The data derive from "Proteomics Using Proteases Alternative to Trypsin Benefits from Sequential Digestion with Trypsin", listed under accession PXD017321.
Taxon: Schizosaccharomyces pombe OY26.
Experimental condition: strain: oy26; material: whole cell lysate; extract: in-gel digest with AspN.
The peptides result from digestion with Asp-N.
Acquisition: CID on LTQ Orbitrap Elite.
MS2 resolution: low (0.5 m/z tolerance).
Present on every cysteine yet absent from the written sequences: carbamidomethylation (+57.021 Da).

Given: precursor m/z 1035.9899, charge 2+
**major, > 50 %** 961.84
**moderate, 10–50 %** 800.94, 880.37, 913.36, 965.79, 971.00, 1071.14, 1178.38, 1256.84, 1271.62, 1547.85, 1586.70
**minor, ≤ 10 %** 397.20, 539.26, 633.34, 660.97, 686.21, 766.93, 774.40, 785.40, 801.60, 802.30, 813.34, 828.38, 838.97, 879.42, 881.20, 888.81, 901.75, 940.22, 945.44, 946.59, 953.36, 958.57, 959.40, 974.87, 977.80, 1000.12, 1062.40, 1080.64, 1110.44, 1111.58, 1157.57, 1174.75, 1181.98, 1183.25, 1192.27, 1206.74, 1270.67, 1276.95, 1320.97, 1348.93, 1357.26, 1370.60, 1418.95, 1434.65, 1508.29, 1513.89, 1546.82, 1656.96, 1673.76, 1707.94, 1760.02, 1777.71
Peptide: DPSVSPAFCPDFLIETYL [60%]; another sequence or form [40%]
Neutral mass: 2069.965 Da
Identified fragments: 801.60 is b8 | 961.84 is b9 | 1270.67 is y10 | 1546.82 is b14